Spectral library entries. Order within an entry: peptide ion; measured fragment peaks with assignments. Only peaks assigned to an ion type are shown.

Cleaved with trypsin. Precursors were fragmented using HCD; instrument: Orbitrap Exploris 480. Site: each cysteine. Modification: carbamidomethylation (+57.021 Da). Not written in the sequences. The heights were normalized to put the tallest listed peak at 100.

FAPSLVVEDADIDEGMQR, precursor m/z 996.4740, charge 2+
120.0808 26 imm F
167.0815 16 int. PS-H2O
175.1189 96 y1
185.0921 28 int. PS
185.1651 11 int. LV-CO
191.1179 10 a2
201.1232 12 int. SL
213.1598 8 int. LV
219.1129 12 b2
229.1181 11 int. VE
280.1655 36 int. PSL-H2O
298.1762 45 int. PSL
385.1866 8 b4-H2O
397.2447 54 int. PSLV
403.1967 8 b4
488.2864 8 a5
491.2393 17 y4
496.3124 14 int. PSLVV
498.2708 15 b5-H2O
516.2820 12 b5
615.3503 26 b6
620.2813 28 y5
625.3575 9 int. PSLVVE
714.4231 8 b7
735.3086 23 y6
848.3895 24 y7
887.4209 24 y16++
963.4179 25 y8
1034.4563 34 y9
1149.4824 47 y10
1260.5116 10 y11-H2O
1278.5273 78 y11
1377.5953 100 y12
1476.6642 50 y13
Confidence: firm

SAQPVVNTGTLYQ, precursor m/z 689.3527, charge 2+
101.0709 76 imm Q
130.0499 38 y1-NH3
131.0816 17 a2
136.0758 66 imm Y
147.0765 100 y1
159.0763 23 b2
287.1350 27 b3
293.1137 8 y2-NH3
296.1970 14 int. PVV
310.1398 75 y2
367.1613 10 b4-NH3
410.2394 11 int. PVVN
483.2565 13 b5
796.3854 8 y7
1050.5508 8 b11-H2O
Confidence: firm

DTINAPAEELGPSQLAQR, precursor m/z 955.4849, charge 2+
141.1024 3 int. AP-CO
155.0808 5 int. GP
158.0923 2 y1-NH3
169.0970 4 int. AP
175.1189 7 y1
186.0872 7 int. NA
189.0868 4 a2
199.0711 2 b2-H2O
217.0817 11 b2
228.1342 9 int. IN
298.1398 6 int. PAE
299.1710 4 int. INA
303.1773 7 y2
312.1552 18 b3-H2O
330.1655 6 b3
374.2147 10 y3
426.1989 4 b4-H2O
427.1815 11 b4-NH3
444.2089 16 b4
487.2506 3 a5
487.2980 7 y4
497.2355 9 b5-H2O
498.2175 9 b5-NH3
515.2458 37 b5
540.2669 8 int. PAEEL
597.2885 4 int. PAEELG
615.3563 2 y5
689.3596 3 y13-H2O++
689.8599 4 y13-H2O++ M+1
698.3650 28 y13++
733.8832 7 y14++
734.3851 7 y14++ M+1
799.4421 30 y7
812.3807 2 b8
839.4374 2 y8-NH3
856.4634 61 y8
924.3937 2 b9-NH3
941.4210 3 b9
969.5470 25 y9
1054.5005 2 b10
1098.5905 20 y10
1227.6324 12 y11
1298.6713 8 y12
1377.7096 3 y13-H2O
1378.7114 4 y13-H2O M+1
1395.7228 100 y13
1466.7620 10 y14
1580.8038 5 y15
Confidence: firm

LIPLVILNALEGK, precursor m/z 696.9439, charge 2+
129.1022 5 y1-H2O
147.1125 2 y1
183.1491 77 int. IP-CO
185.1648 5 int. LV-CO
186.1237 2 y2-H2O
199.1804 52 a2
204.1342 16 y2
211.1441 98 int. IP
213.1599 4 int. LV
227.1753 17 b2
299.1708 2 int. LNA
310.2124 57 int. PLV
315.1664 6 y3-H2O
324.2280 6 b3
333.1766 10 y3
412.2560 4 int. ILNA
423.2964 24 int. IPLV
437.3122 3 b4
446.2604 7 y4
508.3862 3 a5
517.2985 8 y5
536.3805 11 b5
583.8605 77 y11++
631.3408 31 y6
650.4229 3 int. PLVILN
744.4247 51 y7
857.5087 78 y8
956.5768 100 y9
1069.6609 26 y10
1166.7140 51 y11
Confidence: firm

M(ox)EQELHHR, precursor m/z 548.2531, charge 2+
101.0710 8 imm Q
110.0715 13 imm H
175.1191 48 y1
249.0901 16 a2
277.0860 9 b2
312.1782 39 y2
341.1472 5 b3-CH4SO
401.2083 9 y6-H2O++
401.7029 13 y6-NH3++
405.1445 10 b3
410.2149 10 y6++
449.2376 41 y3
465.7316 11 y7-H2O++
516.2527 100 precursor-CH4SO++
534.1845 8 b4
539.2487 12 precursor-H2O++
539.7421 7 precursor-NH3++
562.3197 30 y4
647.2748 7 b5
691.3651 34 y5
720.3314 5 b6-CH4SO
784.3323 10 b6
802.3953 10 y6-NH3
857.3937 5 b7-CH4SO
948.4631 13 y7
Confidence: firm